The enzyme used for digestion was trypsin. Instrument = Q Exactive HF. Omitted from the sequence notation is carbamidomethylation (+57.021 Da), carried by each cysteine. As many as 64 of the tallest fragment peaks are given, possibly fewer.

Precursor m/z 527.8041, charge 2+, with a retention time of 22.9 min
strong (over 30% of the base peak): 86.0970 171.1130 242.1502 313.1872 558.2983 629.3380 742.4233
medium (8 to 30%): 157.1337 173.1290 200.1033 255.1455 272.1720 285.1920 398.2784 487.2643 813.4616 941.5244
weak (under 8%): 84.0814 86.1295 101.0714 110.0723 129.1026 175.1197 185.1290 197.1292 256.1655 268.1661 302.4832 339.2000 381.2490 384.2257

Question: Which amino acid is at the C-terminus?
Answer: Arginine (R)

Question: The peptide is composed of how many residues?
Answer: The peptide has 11 residues.

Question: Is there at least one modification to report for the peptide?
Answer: No reportable modification.

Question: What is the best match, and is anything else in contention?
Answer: LGAAIAATNPR - 99%

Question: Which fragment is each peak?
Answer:
175.1197  y1
272.1720  y2
487.2643  y4
558.2983  y5
629.3380  y6
742.4233  y7
813.4616  y8
941.5244  y10
171.1130  b2
242.1502  b3
313.1872  b4
255.1455  y2-NH3
285.1920  a4
157.1337  internal AI-CO
185.1290  internal AI
200.1033  internal GAA
256.1655  internal AAI
86.0970  imm L/I